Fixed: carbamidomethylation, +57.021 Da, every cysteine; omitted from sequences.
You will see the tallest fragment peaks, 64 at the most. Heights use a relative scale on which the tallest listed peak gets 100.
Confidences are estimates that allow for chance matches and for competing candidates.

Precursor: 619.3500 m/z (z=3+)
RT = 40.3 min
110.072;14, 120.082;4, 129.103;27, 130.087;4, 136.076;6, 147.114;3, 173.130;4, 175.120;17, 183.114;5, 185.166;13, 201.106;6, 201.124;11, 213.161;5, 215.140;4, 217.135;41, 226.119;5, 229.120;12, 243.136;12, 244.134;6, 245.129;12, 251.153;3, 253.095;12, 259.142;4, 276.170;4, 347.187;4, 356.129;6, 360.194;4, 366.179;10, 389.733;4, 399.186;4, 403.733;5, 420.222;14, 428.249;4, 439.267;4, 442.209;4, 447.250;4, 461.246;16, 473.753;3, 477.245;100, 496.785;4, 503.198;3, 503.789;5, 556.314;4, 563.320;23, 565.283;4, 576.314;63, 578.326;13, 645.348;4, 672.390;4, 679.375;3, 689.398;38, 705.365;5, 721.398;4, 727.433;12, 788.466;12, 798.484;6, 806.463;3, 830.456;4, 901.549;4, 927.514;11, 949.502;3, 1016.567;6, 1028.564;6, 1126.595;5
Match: (carb)-LDKGQIQEIVLVGGSTR 90% or LDK(carb)GQIQEIVLVGGSTR 5%
The fragments leave the site open.
Theoretical neutral mass: 1855.0163 Da
Explained intensity: 47%
Backbone bonds with an ion: 8 of 16
Protein match: Heat shock-related 70 kDa protein 2 (HSPA2, P54652)
Position in protein: 329-345
Taxon: Homo sapiens
Fragment annotation, taking the likeliest candidate:
m/z 477.245: y5
m/z 576.314: y6
m/z 689.398: y7
m/z 129.103: a1
m/z 175.120: y1
m/z 420.222: y4
m/z 185.166: internal IV-CO
m/z 788.466: y8
m/z 243.136: internal EI
m/z 213.161: internal IV
m/z 276.170: y2
m/z 215.140: internal EI-CO
m/z 901.549: y9
m/z 259.142: y2-NH3

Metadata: Taxon: Homo sapiens. The protease used was trypsin. Spectra were acquired by HCD fragmentation.